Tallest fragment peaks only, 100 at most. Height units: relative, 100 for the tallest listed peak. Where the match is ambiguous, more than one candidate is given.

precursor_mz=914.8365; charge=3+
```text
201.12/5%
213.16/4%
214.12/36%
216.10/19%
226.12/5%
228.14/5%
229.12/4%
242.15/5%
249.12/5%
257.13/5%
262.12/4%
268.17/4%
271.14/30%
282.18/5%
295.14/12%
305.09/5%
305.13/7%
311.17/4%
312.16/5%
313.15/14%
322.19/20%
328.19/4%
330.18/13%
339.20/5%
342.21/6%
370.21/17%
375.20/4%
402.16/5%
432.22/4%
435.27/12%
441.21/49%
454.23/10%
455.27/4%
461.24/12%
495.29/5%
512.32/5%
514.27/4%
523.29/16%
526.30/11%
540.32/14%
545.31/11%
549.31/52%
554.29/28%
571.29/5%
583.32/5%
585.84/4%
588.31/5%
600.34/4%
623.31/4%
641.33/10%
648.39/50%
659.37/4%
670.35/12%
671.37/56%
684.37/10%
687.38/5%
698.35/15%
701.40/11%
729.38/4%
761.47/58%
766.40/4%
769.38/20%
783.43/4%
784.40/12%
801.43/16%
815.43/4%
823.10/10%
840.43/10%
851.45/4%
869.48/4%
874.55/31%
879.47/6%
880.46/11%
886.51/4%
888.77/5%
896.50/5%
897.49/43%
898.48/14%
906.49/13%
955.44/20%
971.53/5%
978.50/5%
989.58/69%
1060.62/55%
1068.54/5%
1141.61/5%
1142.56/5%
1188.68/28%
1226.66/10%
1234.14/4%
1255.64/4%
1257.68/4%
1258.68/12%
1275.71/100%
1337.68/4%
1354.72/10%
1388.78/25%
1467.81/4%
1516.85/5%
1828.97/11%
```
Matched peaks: y2 +FR at 322.19; y3 +I at 435.27; y4 +N at 549.31; y5 +V at 648.39; y6 +L at 761.47; y7 +I at 874.55; y8 +D at 989.58; y8^2 at 495.29; y9 +A at 1060.62; y10 +Q at 1188.68; y11 +S at 1275.71; y12 +I at 1388.78; y13 +Q at 1516.85; y16 +PSQ at 1828.97; y17^2 +I at 971.53; b2 +NV at 214.12; b3 +G at 271.14; b4 +V at 370.21; b6 +GL at 540.32; b7 +F at 687.38; b8 +N at 801.43; b12 at 1226.66; b13 +Q at 1354.72; b14 +I at 1467.81; y10-H2O^2 at 585.84; y11-H2O at 1257.68; y11-NH3 at 1258.68; y16-NH3^2 at 906.49; b6-NH3 at 523.29; b7-NH3 at 670.35; b8-H2O at 783.43; b8-NH3 at 784.40; b9-H2O at 896.50; b9-NH3 at 897.49; b13-NH3 at 1337.68; a4 at 342.21; a6 at 512.32; internal-IS at 201.12; internal-LV at 213.16; internal-SQ at 216.10; internal-NI at 228.14; internal-DI at 229.12; internal-QI at 242.15; internal-QQ at 257.13; internal-FN at 262.12; internal-PSQ-H2O at 295.14; internal-PSQ at 313.15; internal-LFN at 375.20; internal-SQAD at 402.16; internal-GLFN at 432.22; internal-PSQQ at 441.21; internal-PSQQI at 554.29; internal-PSQQIS at 641.33
First choice: NVGVGLFNIPSQQISQADILVNIFR (0.99)
Mods: none; Elemental formula: C124H200N34O36; Explained intensity: 72%; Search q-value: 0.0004; Precursor neutral mass: 2741.488 Da; Residues the ladder does not order: N1-V2, G5-L6, P10-Q12, F24-R25

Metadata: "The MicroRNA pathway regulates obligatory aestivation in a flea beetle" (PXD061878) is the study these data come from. The sample is from Psylliodes chrysocephalus. Experimental condition: material: whole body, adult females (pool of 4). The digest was prepared with trypsin. Fragmentation was carried out by HCD, with Q Exactive as the instrument.